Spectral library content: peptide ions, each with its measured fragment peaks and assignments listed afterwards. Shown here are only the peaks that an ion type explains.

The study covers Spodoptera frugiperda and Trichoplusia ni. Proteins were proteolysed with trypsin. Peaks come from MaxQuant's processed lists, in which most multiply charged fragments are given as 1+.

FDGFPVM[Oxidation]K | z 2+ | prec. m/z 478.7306
120.081 ... 100 [imm(F)]
129.102 ... 10 [y1-18]
130.086 ... 5 [y1-17]
147.113 ... 6 [y1]
230.150 ... 5 [y2-64]
235.107 ... 8 [a2]
263.104 ... 10 [b2]
294.148 ... 11 [y2]
320.124 ... 6 [b3]
344.163 ... 5 [int PVM[Oxidation]]
426.271 ... 13 [y4-64]
490.269 ... 12 [y4]
630.361 ... 4 [y6-64]
745.388 ... 4 [y7-64]
Confidence in the match: near certain, 99%

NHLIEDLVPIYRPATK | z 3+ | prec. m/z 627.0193
110.071 ... 35 [imm(H)]
129.102 ... 35 [y1-18]
130.086 ... 22 [y1-17]
136.076 ... 30 [imm(Y)]
147.113 ... 31 [y1]
235.083 ... 10 [b2-17]
245.076 ... 10 [int ED]
252.109 ... 28 [b2]
365.191 ... 21 [b3]
478.278 ... 10 [b4]
705.321 ... 10 [b6-17]
722.348 ... 38 [b6]
735.413 ... 18 [y6]
835.427 ... 19 [b7]
848.500 ... 10 [y7]
945.551 ... 100 [y8]
Confidence in the match: near certain, 99%